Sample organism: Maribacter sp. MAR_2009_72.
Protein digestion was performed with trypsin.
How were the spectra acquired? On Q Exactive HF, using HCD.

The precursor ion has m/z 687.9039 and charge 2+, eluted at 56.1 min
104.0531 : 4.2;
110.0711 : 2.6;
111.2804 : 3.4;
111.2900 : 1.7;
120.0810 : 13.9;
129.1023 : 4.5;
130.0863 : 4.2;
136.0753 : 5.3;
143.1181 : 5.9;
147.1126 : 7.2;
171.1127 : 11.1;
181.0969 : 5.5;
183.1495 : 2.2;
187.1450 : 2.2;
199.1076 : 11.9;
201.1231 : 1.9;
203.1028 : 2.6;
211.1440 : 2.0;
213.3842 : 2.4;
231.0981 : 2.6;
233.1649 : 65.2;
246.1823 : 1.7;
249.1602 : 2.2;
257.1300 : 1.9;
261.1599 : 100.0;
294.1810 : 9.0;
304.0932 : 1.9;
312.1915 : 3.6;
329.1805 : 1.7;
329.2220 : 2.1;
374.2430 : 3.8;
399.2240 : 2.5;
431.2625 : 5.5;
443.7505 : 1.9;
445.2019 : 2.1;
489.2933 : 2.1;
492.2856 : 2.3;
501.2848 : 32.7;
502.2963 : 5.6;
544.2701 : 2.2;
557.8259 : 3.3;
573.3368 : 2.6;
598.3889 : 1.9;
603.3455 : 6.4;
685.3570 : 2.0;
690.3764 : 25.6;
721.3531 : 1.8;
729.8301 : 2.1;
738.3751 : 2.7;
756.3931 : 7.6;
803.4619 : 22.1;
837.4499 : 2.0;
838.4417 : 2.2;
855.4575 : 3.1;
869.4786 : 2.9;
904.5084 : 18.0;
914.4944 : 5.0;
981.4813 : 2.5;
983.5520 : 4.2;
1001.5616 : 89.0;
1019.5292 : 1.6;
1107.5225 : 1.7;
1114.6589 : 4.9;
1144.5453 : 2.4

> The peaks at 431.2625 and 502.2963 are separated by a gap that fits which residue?
It works out to 71.0338, which fits alanine (A) (residue mass 71.0371).

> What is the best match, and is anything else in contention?
1) LFIPTISTANAVK, probability 99%

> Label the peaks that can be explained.
120.0810: immonium F | 129.1023: y1-H2O | 130.0863: y1-NH3 | 143.1181: int. AV-CO | 147.1126: y1 | 171.1127: int. AV | 181.0969: int. PT-H2O | 183.1495: int. IP-CO | 199.1076: int. PT | 201.1231: int. IS | 211.1440: int. IP | 233.1649: a2 | 246.1823: y2 | 261.1599: b2 | 294.1810: int. IPT-H2O | 312.1915: int. IPT | 374.2430: b3 | 399.2240: int. PTIS | 431.2625: y4 | 443.7505: y9-H2O++ | 501.2848: y10++ | 502.2963: y5 | 557.8259: y11++ | 603.3455: y6 | 690.3764: y7 | 803.4619: y8 | 904.5084: y9 | 983.5520: y10-H2O | 1001.5616: y10

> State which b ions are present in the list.
b2 and b3.